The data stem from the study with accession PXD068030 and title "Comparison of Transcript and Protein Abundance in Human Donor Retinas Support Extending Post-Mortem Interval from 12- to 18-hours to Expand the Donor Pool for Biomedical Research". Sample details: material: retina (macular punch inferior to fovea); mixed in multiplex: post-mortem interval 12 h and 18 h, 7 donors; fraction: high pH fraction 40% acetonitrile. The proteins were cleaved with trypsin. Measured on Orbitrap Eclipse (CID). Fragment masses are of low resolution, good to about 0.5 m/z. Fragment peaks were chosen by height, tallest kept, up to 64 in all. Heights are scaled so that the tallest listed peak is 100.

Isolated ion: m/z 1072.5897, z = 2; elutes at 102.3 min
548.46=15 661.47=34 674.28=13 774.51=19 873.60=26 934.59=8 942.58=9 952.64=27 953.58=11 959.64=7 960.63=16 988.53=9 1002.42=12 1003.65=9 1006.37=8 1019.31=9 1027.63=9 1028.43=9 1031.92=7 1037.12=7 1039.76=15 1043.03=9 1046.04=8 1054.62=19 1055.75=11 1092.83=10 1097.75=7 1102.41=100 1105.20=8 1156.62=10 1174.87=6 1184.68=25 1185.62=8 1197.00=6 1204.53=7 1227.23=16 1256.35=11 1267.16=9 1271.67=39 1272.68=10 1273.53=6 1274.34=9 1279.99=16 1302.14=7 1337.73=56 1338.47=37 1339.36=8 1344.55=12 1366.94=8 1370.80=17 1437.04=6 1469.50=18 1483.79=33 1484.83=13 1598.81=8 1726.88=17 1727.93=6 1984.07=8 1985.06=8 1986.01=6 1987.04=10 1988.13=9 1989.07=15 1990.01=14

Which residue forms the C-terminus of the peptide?
Arginine, i.e. R.

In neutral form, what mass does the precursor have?
2143.165 Da, calculated as (m/z − 1.00728) × 2.

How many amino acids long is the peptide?
A total of 15 residues.

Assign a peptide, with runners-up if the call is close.
(+304.21)-LQDLVSPVYSYLWTR (high)

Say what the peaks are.
y7	988.53
y9	1184.68
y10	1271.67
y11	1370.80
y12	1483.79
y13	1598.81
y14	1726.88
b3	661.47
b4	774.51
b5	873.60
b6	960.63
b8	1156.62
b6-H2O	942.58
b7-H2O	1039.76
y9+i	1185.62
y10+i	1272.68
y12+i	1484.83
y14+i	1727.93

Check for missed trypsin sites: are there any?
No site was missed.

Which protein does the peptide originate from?
Nondiscriminating glutamyl-tRNA synthetase EARS2, mitochondrial (EARS2, Q5JPH6), residues 413 to 427.

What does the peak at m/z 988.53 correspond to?
m/z 988.53 is assigned as y7, that is, the last 7 residues (YSYLWTR), charge 1+.